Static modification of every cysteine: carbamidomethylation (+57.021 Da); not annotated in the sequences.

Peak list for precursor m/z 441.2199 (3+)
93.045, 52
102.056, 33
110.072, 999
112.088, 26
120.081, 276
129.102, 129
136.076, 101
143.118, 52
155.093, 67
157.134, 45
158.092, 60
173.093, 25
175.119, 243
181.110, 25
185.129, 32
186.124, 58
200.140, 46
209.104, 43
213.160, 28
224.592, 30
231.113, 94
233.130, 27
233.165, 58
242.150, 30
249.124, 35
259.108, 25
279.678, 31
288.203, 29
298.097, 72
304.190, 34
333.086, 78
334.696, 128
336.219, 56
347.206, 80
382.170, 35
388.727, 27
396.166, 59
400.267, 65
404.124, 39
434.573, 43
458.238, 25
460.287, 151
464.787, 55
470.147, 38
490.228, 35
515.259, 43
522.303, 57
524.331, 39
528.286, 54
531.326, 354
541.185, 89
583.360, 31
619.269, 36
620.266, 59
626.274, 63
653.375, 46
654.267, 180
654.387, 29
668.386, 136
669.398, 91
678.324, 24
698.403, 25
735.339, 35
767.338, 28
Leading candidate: HCGDALHAITAR (confidence 99%)
Mods: only the fixed ones
Formula: C54H88N20O17S
Calculated mass: 1320.6357 Da
Precursor mass error: +1.6 ppm
Matched intensity: 58%
Bond coverage: 8 of 11
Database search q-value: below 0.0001
Precursor neutral mass: 1320.638 Da
Annotation: 110.072: H immonium, 112.088: R-NH3 immonium, 157.134: internal AL-CO, 158.092: y1-NH3, 173.093: internal TA, 175.119: y1, 181.110: internal HA-CO, 185.129: internal AL, 209.104: internal HA, 298.097: b2, 333.086: internal CGD, 334.696: y6^2, 347.206: y3, 396.166: b7^2, 404.124: internal CGDA, 460.287: y4, 470.147: b4, 531.326: y5, 541.185: b5, 626.274: a6, 654.267: b6, 668.386: y6
Another precursor seems to contribute: FGYGPGER (2+), giving 458.238: y4, 515.259: y5, 678.324: y6, 735.339: y7

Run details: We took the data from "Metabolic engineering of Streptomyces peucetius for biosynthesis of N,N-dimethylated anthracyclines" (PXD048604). organism=Streptomyces peucetius subsp. caesius. The protein sample was treated with trypsin for digestion. Fragmentation by HCD; spectra measured on Q Exactive HF.